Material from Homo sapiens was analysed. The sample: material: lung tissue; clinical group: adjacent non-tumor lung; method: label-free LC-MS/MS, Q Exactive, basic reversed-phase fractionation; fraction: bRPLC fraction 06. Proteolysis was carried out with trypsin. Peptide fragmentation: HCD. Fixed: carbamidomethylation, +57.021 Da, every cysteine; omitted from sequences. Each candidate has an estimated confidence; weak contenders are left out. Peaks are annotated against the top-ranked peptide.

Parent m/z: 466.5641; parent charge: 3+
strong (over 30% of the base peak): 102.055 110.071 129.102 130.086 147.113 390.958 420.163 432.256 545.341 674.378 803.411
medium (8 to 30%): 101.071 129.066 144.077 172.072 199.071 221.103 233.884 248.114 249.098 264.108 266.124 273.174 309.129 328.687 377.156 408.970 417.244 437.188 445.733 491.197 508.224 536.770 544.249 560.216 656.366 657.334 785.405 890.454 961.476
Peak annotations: 102.055 = E immonium | 110.071 = H immonium | 129.102 = y1-H2O | 545.341 = y4 | 130.086 = y1-NH3 | 674.378 = y5 | 147.113 = y1 | 432.256 = y3 | 420.163 = b3-NH3 | 803.411 = y6 | 309.129 = b2 | 101.071 = Q immonium | 491.197 = b4-NH3 | 144.077 = a1 | 536.770 = y9-NH3++ | 890.454 = y7 | 508.224 = b4 | 172.072 = b1 | 266.124 = internal HQ | 273.174 = y4++ | 437.188 = b3 | 445.733 = y7++ | 785.405 = y6-H2O | 328.687 = y5-H2O++ | 656.366 = y5-H2O
Peptide call: [Carbamyl]-QHQASEEIREK
How sure: 99%
PTMs: carbamylation on the N-terminus; Molecular formula: C56H92N20O22; Calculated monoisotopic mass: 1396.6695 Da; Bonds covered: 9 of 10; Source protein: Spectrin beta chain, erythrocytic (SPTB, P11277); Protein positions: 1973-1983; Precursor neutral mass: 1396.670 Da